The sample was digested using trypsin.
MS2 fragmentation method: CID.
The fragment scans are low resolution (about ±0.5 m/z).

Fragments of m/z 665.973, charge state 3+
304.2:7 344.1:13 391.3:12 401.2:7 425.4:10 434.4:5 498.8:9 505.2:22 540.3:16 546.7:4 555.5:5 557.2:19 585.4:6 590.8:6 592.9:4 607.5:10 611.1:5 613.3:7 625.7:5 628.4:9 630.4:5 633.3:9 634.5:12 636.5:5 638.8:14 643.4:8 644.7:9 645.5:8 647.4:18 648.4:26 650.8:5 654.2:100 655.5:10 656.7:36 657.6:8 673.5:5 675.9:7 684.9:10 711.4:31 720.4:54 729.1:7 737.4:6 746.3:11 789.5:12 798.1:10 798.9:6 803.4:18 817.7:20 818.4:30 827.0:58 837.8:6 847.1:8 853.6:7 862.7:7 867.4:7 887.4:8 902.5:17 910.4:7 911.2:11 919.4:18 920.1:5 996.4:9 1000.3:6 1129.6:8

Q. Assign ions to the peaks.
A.
| m/z | ion |
|---|---|
| 827.0 | y16++ |
| 720.4 | y6 |
| 711.4 | b9-H2O or y13-H2O++ |
| 505.2 | y4 |
| 557.2 | b7 |
| 919.4 | y18++ |
| 803.4 | b17++ |
| 902.5 | b19-H2O++ |
| 540.3 | b7-NH3 |
| 638.8 | b14++ |
| 344.1 | b4 |
| 391.3 | y3 |
| 634.5 | y11++ |
| 789.5 | y15-H2O++ |
| 746.3 | b16++ |
| 684.9 | y12++ |
| 633.3 | y5 |
| 628.4 | b8 |
| 498.8 | y8++ |
| 996.4 | y8 |
| 847.1 | b18++ |
| 887.4 | b11 |
| 1129.6 | b13 |
| 304.2 | y2 |
| 910.4 | y18-H2O++ |
| 675.9 | y12-H2O++ |
| 867.4 | y7 |
| 862.7 | y17++ |
| 401.2 | b5 |
| 737.4 | b16-H2O++ |
| 590.8 | y10++ |
| 673.5 | b15-H2O++ |

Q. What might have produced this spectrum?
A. ASNAGGVATSALEM(+15.99)SQNSER - near certain, 99%

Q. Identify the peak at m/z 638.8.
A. m/z 638.8 = b14++; the first 14 residues (ASNAGGVATSALEM), charge 2+.

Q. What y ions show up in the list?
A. y2, y3, y4, y5, y6, y7, y8, y10, y11, y12, y16, y17 and y18.

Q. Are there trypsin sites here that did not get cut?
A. No missed sites.